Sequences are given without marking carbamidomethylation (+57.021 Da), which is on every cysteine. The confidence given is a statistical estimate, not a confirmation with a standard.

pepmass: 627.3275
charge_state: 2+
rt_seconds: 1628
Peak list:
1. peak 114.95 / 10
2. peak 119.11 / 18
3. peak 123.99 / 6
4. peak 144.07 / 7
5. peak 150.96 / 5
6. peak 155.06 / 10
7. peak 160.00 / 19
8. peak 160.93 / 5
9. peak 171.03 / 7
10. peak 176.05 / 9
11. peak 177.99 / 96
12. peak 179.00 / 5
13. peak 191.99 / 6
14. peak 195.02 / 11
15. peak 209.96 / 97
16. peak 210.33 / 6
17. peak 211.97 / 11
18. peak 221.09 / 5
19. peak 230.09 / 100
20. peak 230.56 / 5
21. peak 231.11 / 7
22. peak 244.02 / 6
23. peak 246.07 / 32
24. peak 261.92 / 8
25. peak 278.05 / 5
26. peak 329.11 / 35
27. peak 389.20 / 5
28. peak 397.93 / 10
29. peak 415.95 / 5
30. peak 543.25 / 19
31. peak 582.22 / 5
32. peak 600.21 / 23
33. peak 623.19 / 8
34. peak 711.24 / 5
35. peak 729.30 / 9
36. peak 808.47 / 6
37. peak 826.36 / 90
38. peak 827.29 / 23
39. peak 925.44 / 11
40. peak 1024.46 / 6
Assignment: TQVVPEGPGGQGK
Match probability: 99%
PTMs: none | Elemental formula: C53H88N16O19 | Cleavages seen: 8 of 12 | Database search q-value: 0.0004 | Precursor neutral mass: 1252.640 Da
Annotation:
- b2-H2O, 211.97
- b2, 230.09
- b3, 329.11
- y4, 389.20
- y6, 543.25
- y7-H2O, 582.22
- y7, 600.21
- y8, 729.30
- b8, 808.47
- y9, 826.36
- y9 iso1, 827.29
- y10, 925.44
- y11, 1024.46

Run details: Proteins were subjected to digestion with trypsin. Frag. method: HCD. Low-resolution MS/MS; allow 0.5 m/z on fragment masses.